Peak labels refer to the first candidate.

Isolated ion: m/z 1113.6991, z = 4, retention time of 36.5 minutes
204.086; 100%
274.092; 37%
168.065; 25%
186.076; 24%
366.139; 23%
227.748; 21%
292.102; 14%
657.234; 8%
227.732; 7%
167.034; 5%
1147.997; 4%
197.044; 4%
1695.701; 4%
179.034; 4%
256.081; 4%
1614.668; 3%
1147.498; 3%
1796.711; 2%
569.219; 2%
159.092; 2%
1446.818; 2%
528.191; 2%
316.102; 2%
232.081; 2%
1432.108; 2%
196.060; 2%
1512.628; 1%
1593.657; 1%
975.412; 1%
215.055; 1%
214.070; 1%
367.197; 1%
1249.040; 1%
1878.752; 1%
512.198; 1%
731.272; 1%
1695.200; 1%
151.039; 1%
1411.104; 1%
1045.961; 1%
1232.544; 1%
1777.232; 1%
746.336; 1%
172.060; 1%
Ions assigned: 159.092 [immonium W] | 168.065 [HexNAc-2H2O oxonium] | 186.076 [HexNAc-H2O oxonium] | 204.086 [HexNAc oxonium] | 274.092 [NeuAc-H2O oxonium] | 292.102 [NeuAc oxonium] | 366.139 [HexHexNAc oxonium] | 367.197 [y3] | 528.191 [Hex2HexNAc oxonium] | 657.234 [HexHexNAcNeuAc oxonium] | 746.336 [y6] | 975.412 [y8] | 1045.961 [Y0 2+] | 1147.498 [Y1 2+] | 1147.997 [Y1 2+ 13C] | 1232.544 [y11] | 1249.040 [Y2 2+] | 1411.104 [Y4 2+]
Putative peptide: LDWLGNC(+57.02)SGLNDESYGYK with an N-glycan of about 2361 Da, composition not settled
Confidence: good

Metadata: Digestion of the proteins employed trypsin. Which fragmentation method? HCD.